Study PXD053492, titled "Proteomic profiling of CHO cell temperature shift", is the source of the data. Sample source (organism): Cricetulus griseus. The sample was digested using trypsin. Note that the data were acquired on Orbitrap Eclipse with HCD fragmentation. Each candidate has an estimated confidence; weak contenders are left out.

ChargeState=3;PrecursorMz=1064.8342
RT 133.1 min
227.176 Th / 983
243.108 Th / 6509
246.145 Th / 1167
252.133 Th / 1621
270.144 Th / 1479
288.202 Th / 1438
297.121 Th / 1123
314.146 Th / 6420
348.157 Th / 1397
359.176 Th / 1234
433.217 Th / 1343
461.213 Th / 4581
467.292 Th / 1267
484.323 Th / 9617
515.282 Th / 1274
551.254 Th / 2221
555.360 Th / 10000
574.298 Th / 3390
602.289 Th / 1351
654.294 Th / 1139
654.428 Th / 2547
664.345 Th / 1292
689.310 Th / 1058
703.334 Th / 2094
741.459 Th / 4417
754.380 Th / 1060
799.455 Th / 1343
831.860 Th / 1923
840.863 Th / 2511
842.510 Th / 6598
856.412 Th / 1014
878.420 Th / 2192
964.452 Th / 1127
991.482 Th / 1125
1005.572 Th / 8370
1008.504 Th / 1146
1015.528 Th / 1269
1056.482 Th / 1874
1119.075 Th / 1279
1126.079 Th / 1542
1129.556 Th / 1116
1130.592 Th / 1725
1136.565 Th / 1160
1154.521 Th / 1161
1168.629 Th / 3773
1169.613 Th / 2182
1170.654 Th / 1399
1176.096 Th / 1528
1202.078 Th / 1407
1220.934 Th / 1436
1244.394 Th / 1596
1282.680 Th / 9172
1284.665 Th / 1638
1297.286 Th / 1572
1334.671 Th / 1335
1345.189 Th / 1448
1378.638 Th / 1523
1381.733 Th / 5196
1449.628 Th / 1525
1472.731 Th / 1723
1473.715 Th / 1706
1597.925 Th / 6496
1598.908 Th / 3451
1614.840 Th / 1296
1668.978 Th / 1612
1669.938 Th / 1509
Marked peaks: b2 at 243.108; y2 at 288.202; b3-NH3 at 297.121; b3 at 314.146; TM[Oxidation]V internal at 348.157; a4 at 433.217; b4 at 461.213; y4-NH3 at 467.292; y4 at 484.323; y5 at 555.360; b5 at 574.298; y6 at 654.428; b6 at 703.334; y7 at 741.459; y8 at 842.510; y9 at 1005.572; y10 at 1168.629; y11 at 1282.680; y12 at 1381.733; b13 at 1449.628
Candidates, best first:
#1 NQAFIEMNTEEAANTM[Oxidation]VNYYTSVAPVLR, 65%
#2 NQAFIEM[Oxidation]NTEEAANTMVNYYTSVAPVLR, 35%
Too few site-determining ions to place the modification firmly.